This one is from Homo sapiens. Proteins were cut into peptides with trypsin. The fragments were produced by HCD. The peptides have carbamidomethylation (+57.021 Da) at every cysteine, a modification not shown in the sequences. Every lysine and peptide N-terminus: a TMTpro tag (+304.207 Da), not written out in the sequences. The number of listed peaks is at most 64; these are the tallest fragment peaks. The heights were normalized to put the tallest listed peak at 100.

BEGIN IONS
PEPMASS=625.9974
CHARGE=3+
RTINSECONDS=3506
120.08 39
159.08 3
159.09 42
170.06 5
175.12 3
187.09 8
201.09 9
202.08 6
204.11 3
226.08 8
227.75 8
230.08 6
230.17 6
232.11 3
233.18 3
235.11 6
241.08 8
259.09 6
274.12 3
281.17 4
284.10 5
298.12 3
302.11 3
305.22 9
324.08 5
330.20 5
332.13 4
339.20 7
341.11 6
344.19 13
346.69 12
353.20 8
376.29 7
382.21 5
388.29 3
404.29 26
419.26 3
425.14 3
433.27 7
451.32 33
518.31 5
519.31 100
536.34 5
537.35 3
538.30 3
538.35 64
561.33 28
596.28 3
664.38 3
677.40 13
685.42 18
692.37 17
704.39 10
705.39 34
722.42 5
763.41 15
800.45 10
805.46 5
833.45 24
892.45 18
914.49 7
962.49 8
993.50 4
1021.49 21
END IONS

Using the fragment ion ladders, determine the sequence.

Since the precursor at m/z 625.9974 has charge 3+, its neutral mass is 1874.970 Da.

y series, C-terminal residue first, counted from water plus a proton (19.018):
y1 451.32: +432.30 = K(+304.21)
y2 538.35: +87.03 = S
y3 685.42: +147.07 = F
y4 800.45: +115.03 = D
y5 914.49: +114.04 = N
Going from the last y ion to the whole peptide (MH+): 961.49 = a gap (residues unknown)

The b series is read from the N-terminus and starts from a proton (1.007):
b1 404.29: +403.28 = V with the terminal +304.21
b2 519.31: +115.02 = D
b3 705.39: +186.08 = W
b4 833.45: +128.06 = Q
b5 962.49: +129.04 = E

The matching peptide is VDWQENDFSK; 1874.966 Da is its calculated mass.

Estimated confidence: confident
Peak identities: 120.08 -> F immonium | 159.09 -> W immonium | 202.08 -> int(ND-CO) | 230.08 -> int(ND) | 235.11 -> int(FS) | 274.12 -> int(DW-CO) | 302.11 -> int(DW) | 305.22 -> whole tag | 376.29 -> a1 | 404.29 -> b1 | 451.32 -> y1 | 519.31 -> b2 | 538.35 -> y2 | 677.40 -> a3 | 685.42 -> y3 | 705.39 -> b3 | 800.45 -> y4 | 805.46 -> a4 | 833.45 -> b4 | 914.49 -> y5 | 962.49 -> b5